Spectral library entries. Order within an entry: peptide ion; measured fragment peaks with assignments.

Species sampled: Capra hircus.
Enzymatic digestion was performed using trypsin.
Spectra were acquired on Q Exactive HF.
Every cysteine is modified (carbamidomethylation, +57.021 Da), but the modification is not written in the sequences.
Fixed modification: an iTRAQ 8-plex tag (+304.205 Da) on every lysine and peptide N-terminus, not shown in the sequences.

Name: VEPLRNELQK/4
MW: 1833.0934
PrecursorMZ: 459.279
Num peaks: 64
101.071 21 Imm-Q
102.055 57 Imm-E
129.102 7
130.065 36
130.085 7
136.076 83
139.087 11
141.091 17
141.104 5
143.109 8
145.100 20
147.109 25
149.116 10
152.607 8
153.108 100
159.091 29
163.111 7
183.150 6
187.087 7
201.183 39
203.184 33
205.190 21
207.112 9
219.192 27
221.194 21
223.201 9
281.184 8
291.674 6
304.222 7
305.209 31 tag ion
348.213 6
376.240 5
376.287 5 a(1)
404.277 53 b(1)
434.251 64
450.297 6
451.314 85 y(1)
491.273 7
503.272 6
507.304 7 b(6)^2+
533.320 17 b(2)
534.316 9
557.828 35
562.336 18 y(2)-NH3
571.825 31 b(7)^2+
579.368 6 y(2)
582.336 14
592.330 15
610.332 17
614.374 22
620.330 36
651.393 11 y(8)^2+
663.372 5
685.414 9
691.369 29
693.373 6
721.366 5
739.378 6
762.403 9
810.448 9
838.444 5
851.479 5
980.547 5
997.576 9
Estimated confidence: 99%

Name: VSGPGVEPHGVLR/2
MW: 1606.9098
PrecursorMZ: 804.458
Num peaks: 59
110.071 8 Imm-H
139.086 8
141.092 7
141.104 7
145.101 17
147.109 24
157.096 7 internal GV
159.104 7
163.111 8
165.117 6
167.381 4
171.392 7
171.472 8
175.118 35 y(1)
201.181 27
201.563 5
203.184 15
205.191 7
219.193 12
221.194 5
227.415 15
227.442 6
231.725 5
235.119 13 internal PH
270.352 5
304.226 15
305.209 22
376.283 16 a(1)
391.210 15 internal PHGV
404.277 60 b(1)
444.293 12 y(4)
463.315 6 a(2)
491.307 16 b(2)
504.292 10 internal PHGVL
530.316 7 b(3)-H2O
548.327 7 b(3)
582.820 10 b(9)^2+
611.324 11 b(10)^2+
618.380 13
661.378 18 y(6)-NH3
678.405 100 y(6)
702.409 12 b(5)
801.472 11 b(6)
807.449 11 y(7)
886.488 6
917.452 9
930.516 21 b(7)
963.555 7 y(9)
1043.581 6 y(10)-NH3
1060.592 32 y(10)
1117.613 33 y(11)
1187.591 8
1204.648 83 y(12)
1214.635 9
1286.683 8
1303.710 91
1389.742 10
1465.828 13
1467.823 12
Estimated confidence: 99%

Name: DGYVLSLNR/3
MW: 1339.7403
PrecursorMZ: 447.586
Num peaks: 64
112.087 7 Imm-R-NH3
130.098 2
136.076 100 Imm-Y
141.093 2
143.108 2
145.100 4
147.109 4
153.108 18
157.072 5
158.092 8 y(1)-NH3
163.111 2
171.239 2
173.128 24 internal LS-CO
175.119 26 y(1)
183.113 3 internal LS-H2O
185.165 6
193.097 4
196.072 3
201.123 15 internal LS
201.182 5
203.184 3
212.103 2
219.191 3
221.194 3
227.414 3
228.136 3 internal LN
235.145 2
238.083 4
254.125 2
255.109 11
272.136 20 y(2)-NH3
289.161 10 y(2)
296.199 2
297.660 2
305.209 3 tag ion
315.165 3 internal SLN
322.236 9
368.194 5
385.219 4 y(3)-NH3
402.247 17 y(3)
419.235 3
420.235 48 b(1)
433.263 2
449.263 6 a(2)
455.226 3
471.262 3 y(4)-H2O
472.253 6 y(4)-NH3
476.261 5
477.256 82 b(2)
489.278 74 y(4)
568.320 2
584.349 7 y(5)-H2O
585.338 5 y(5)-NH3
594.313 5
602.362 65 y(5)
611.320 4
612.325 66 a(3)
622.315 2 b(3)-H2O
639.322 3
640.320 57 b(3)
683.418 2 y(6)-H2O
701.427 9 y(6)
711.394 6 a(4)
739.385 10 b(4)
Estimated confidence: 99%

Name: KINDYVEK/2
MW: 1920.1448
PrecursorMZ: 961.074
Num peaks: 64
136.076 6 Imm-Y
139.087 22
141.091 25
141.103 14
143.109 14
145.101 39
147.109 50
149.117 22
157.098 10
159.104 11
163.111 14
165.117 11
188.110 7
201.183 100
203.183 62
205.190 45
219.193 51
221.194 33
223.201 21
304.225 9
305.209 35 tag ion
322.235 7
369.257 10
388.282 12
451.314 42 y(1)
515.309 7
517.315 8
519.325 15
537.334 10
540.333 66 b(4)^2+
580.356 20 y(2)
607.867 10
621.866 21 b(5)^2+
671.398 10 b(6)^2+
679.432 10 y(3)
709.512 14 a(1)
735.923 11 b(7)^2+
737.505 75 b(1)
775.459 15
842.488 22 y(4)
850.592 18 b(2)
851.987 10
859.465 8
861.478 15
938.523 7
957.504 6 y(5)
964.638 15 b(3)
1024.544 6
1037.595 11
1071.557 11 y(6)
1079.658 49 b(4)
1166.630 9 y(7)-H2O
1184.643 14 y(7)
1214.723 8 a(5)
1242.721 17 b(5)
1312.734 9
1313.776 6
1341.796 11 b(6)
1396.755 8
1398.765 15
1470.841 16 b(7)
1488.822 8
1616.943 46
1617.917 10
Estimated confidence: 99%